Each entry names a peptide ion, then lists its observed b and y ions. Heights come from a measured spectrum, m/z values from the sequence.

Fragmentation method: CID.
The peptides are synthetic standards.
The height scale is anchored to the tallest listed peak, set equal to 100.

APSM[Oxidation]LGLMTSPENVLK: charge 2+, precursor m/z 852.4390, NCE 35
1557.765, 15 b15
1535.781, 11 y14
1448.749, 2 y13
1444.681, 13 b14
1345.613, 11 b13
1301.713, 29 y12
1231.570, 8 b12
1188.629, 92 y11
1131.608, 31 y10
1102.527, 14 b11
1018.524, 100 y9
1005.474, 17 b10
918.442, 14 b9
887.483, 83 y8
817.395, 43 b8
816.920, 22 y15++
786.436, 62 y7
768.394, 18 y14++
724.878, 10 y13++
699.404, 68 y6
686.354, 30 b7
651.360, 2 y12++
602.351, 5 y5
573.270, 8 b6
566.308, 2 y10++
516.249, 18 b5
473.308, 10 y4
444.245, 1 y8++
403.165, 7 b4
359.265, 6 y3
260.197, 4 y2
256.129, 1 b3

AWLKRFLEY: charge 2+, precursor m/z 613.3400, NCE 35
1154.636, 1 y8
1044.599, 11 b8
968.556, 82 y7
915.556, 45 b7
855.472, 82 y6
802.472, 13 b6
727.377, 53 y5
655.404, 17 b5
577.821, 38 y8++
571.276, 3 y4
522.803, 100 b8++
499.303, 1 b4
484.782, 78 y7++
458.282, 10 b7++
428.240, 6 y6++
424.208, 2 y3
401.740, 2 b6++
371.208, 16 b3
364.192, 1 y5++
328.206, 1 b5++
311.124, 5 y2
258.124, 85 b2
250.155, 1 b4++
182.081, 4 y1

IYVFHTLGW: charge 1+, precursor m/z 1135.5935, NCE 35
1022.509, 3 y8
931.504, 100 b8
874.482, 98 b7
859.446, 13 y7
761.398, 68 b6
760.378, 26 y6
660.350, 37 b5
613.309, 26 y5
523.292, 2 b4
476.250, 2 y4
376.223, 1 b3
375.203, 1 y3

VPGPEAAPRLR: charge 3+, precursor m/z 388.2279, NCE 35
683.431, 1 y6
622.320, 1 b7
612.394, 1 y5
551.282, 1 b6
541.357, 1 y4
532.304, 89 y10++
494.782, 1 b10++
483.778, 100 y9++
480.245, 3 b5
455.267, 17 y8++
444.304, 1 y3
438.240, 1 b9++
406.741, 4 y7++
351.203, 1 b4
342.219, 14 y6++
306.701, 1 y5++
288.203, 1 y2
271.182, 1 y4++
254.150, 2 b3
197.128, 9 b2
175.119, 1 y1